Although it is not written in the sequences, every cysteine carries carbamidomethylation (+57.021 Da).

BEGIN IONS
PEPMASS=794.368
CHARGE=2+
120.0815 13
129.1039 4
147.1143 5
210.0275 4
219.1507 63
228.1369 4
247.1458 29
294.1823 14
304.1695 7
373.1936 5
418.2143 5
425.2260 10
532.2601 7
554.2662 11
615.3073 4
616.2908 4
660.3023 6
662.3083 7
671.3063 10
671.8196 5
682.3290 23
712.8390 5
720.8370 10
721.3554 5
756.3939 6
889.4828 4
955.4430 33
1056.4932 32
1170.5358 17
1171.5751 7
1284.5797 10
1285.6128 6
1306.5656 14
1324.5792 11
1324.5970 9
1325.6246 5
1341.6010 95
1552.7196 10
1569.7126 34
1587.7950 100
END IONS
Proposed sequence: FVGNNTCIQEMFK
Probability: 0.99
PTMs: only the fixed ones
Monoisotopic mass: 1586.7221 Da
Matched intensity: 64%
Bond coverage: 11 of 12
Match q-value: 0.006
Protein match: Tubulin beta chain (Btub, D9YM19)
Protein positions: 360-372
Neutral mass: 1586.721 Da
Order not shown by the fragments: C7-I8
Annotation:
y_11+ 1341.60
a_2+ 219.15
y_7+ 955.44
y_8+ 1056.49
b_2+ 247.15
y_5+ 682.33
y_9+ 1170.54
y_2+ 294.18
imm. F 120.08
y_11-NH3+ 1324.58
y_4+ 554.27
y_11++ 671.31
y_12++ 720.84
y_3+ 425.23
y_10+ 1284.58
y_11-H2O++ 662.31
b_3+ 304.17
b_5+ 532.26
y_1+ 147.11
b_4+ 418.21
y_1-H2O+ 129.10

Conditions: Source species: Diplonema papillatum. The study examines the composition of the mitochondrial pyruvate dehydrogenase complex in the marine diplonemid Paradiplonema papillatum, where the usual E1 subunit is replaced by a prokaryote-derived aceE protein. Whole cells, cytosol and purified mitochondria were each analysed label-free in four biological replicates with two technical replicates, to assess protein abundance and mitochondrial enrichment. The sample: strain: ATCC 50162; material: cells; medium: ocean salt medium with 1% horse serum and 0.04% yeast extract; time: late exponential phase. Digestion of the proteins employed trypsin. The instrument used was LTQ Orbitrap Elite. Fragments with a clear isotope pattern were recalculated as singly charged ions.